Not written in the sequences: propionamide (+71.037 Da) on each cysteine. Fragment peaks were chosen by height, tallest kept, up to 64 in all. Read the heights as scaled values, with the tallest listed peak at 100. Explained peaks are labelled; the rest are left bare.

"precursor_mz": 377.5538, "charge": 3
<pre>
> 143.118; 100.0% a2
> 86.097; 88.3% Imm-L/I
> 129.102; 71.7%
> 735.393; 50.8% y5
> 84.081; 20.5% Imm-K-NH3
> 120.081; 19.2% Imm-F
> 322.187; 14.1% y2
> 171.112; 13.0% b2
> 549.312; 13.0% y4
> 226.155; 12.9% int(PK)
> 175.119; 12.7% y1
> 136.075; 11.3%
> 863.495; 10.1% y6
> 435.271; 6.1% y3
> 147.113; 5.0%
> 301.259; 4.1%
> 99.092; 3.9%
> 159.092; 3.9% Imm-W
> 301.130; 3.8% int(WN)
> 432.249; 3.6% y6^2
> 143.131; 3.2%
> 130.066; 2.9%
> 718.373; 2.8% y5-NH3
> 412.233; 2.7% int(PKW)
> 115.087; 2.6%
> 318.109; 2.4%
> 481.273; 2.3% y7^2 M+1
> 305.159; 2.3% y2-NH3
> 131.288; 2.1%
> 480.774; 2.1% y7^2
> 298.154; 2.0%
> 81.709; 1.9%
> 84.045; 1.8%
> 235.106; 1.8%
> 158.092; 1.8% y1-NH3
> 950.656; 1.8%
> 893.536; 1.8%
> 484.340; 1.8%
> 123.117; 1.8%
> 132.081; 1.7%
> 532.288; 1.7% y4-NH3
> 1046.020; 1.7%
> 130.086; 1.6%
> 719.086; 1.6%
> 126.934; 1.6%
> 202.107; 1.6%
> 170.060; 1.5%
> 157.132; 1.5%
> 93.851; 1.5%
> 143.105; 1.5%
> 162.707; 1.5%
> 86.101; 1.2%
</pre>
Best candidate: GLPKWNLFR (99%)
Modified residues: none
Formula: C55H83N15O11
Intensity explained: 73%
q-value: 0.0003
Source protein: Uncharacterized protein (PANT1444_LOCUS3125, A0A7S0E2W4)
Observed mass: 1129.640 Da

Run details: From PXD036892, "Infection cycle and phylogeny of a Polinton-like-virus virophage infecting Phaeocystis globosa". Viral lysates: SDS lysis, SDS-PAGE and in-gel trypsin digestion, 60 min gradient. Cells: SDS lysis, bead beating and sonication, S-Trap in-solution trypsin digestion, 120 min gradient. Nano-LC-MS/MS on Q Exactive Plus or HF, positive mode, data-dependent HCD. The peptides result from digestion with trypsin. Which fragmentation method? HCD.